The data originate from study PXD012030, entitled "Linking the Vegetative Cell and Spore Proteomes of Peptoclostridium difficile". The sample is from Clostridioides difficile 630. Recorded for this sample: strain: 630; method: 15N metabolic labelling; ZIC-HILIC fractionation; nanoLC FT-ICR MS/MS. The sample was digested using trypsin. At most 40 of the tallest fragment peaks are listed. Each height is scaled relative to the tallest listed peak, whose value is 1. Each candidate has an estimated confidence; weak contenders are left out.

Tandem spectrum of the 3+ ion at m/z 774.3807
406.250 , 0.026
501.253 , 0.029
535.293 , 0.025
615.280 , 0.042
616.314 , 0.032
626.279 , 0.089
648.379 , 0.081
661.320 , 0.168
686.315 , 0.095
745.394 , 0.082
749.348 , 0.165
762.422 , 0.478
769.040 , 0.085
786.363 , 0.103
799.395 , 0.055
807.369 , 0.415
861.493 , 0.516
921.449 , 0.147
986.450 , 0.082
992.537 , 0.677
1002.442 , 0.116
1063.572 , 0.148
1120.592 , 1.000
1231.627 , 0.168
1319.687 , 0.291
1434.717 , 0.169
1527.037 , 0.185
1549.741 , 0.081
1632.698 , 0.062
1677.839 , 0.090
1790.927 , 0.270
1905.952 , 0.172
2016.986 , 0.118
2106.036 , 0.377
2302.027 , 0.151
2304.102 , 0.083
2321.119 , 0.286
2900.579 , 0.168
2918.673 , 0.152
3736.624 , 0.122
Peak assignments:
406.250,y3
535.293,y4
648.379,y5
762.422,y6
861.493,y7
992.537,y8
1063.572,y9
1120.592,y10
1319.687,y12
1434.717,y13
1549.741,y14
1677.839,y15
1790.927,y16
1905.952,y17
2106.036,y19
1002.442,b9
745.394,y6-NH3
1231.627,y11-NH3
616.314,y11-NH3++
2016.986,y18-H2O
626.279,b6-H2O
2321.119,precursor
Top candidate: NTAEDLKDDAQGAMVNLEMKK (prob. 99%)
Bond coverage: 15 of 20
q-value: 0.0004
Observed mass: 2320.120 Da
Order taken from the database: N1-T2, A3-E4, A10-Q11, M19-K21